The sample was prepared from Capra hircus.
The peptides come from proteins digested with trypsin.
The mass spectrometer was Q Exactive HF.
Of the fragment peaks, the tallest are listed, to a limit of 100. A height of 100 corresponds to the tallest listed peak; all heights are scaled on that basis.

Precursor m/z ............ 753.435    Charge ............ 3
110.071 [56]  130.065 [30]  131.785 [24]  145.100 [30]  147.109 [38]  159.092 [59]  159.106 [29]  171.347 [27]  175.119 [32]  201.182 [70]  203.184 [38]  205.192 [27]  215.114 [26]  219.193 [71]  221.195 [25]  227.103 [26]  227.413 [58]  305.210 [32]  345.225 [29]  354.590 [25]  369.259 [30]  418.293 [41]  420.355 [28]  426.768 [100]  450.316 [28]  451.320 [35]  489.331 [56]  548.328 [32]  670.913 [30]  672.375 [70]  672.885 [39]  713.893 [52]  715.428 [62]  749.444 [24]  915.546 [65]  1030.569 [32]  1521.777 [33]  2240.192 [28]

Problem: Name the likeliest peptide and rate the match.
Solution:
- (itraq8)-K(itraq8)DAGTFDTVLWAIGR (90%)

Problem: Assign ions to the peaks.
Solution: y1 +R at 175.119 | y3 +IG at 345.225 | y6 +LWA at 715.428 | y8 +TV at 915.546 | y9 +D at 1030.569 | y14 at 1521.777 | b1++ +(itraq8)-K(itraq8) at 369.259 | b2++ +D at 426.768 | b7++ at 672.375 | y2-NH3 at 215.114 | b8-H2O++ at 713.893 | imm. W at 159.092 | intact tag at 305.210

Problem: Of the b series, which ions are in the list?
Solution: b1, b2 and b7.